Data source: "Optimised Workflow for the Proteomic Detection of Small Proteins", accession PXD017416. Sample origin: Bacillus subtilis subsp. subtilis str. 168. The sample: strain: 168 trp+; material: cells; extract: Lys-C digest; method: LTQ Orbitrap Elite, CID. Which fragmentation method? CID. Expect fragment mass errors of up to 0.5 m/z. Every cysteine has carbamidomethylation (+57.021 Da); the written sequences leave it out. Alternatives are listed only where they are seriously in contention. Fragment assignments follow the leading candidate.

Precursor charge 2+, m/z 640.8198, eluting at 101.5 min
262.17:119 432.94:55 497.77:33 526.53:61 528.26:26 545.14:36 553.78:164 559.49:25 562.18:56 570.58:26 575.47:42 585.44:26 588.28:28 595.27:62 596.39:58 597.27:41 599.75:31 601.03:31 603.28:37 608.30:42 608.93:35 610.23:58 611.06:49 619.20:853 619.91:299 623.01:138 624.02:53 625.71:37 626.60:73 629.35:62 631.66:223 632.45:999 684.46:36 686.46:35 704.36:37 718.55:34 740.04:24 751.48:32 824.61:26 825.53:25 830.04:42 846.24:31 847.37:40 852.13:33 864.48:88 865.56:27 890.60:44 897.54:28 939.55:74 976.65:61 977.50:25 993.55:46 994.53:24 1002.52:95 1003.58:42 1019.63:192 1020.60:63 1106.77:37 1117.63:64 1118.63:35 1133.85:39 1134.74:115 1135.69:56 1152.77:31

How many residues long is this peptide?
Residue count: 10.

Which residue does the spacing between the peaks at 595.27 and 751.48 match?
The separation is 156.21, consistent with arginine (R) at residue mass 156.10.

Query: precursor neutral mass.
First m/z − 1.00728, then × 2: 1279.625 Da.

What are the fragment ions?
y2 at 262.17; y5 at 595.27; y6 at 751.48; y7 at 864.48; y8 at 993.55; y9++ at 553.78; b5 at 686.46; b7 at 890.60; b8 at 1019.63; b9 at 1134.74; b8-NH3 at 1002.52; parent-H2O++ at 631.66; y7 iso1 at 865.56; y8 iso1 at 994.53; b8-NH3 iso1 at 1003.58; b8 iso1 at 1020.60; b9 iso1 at 1135.69

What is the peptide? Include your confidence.
(carb)-MLEIRGFEDK
Probability correct: 0.90

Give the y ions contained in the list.
y2, y5, y6, y7, y8 and y9.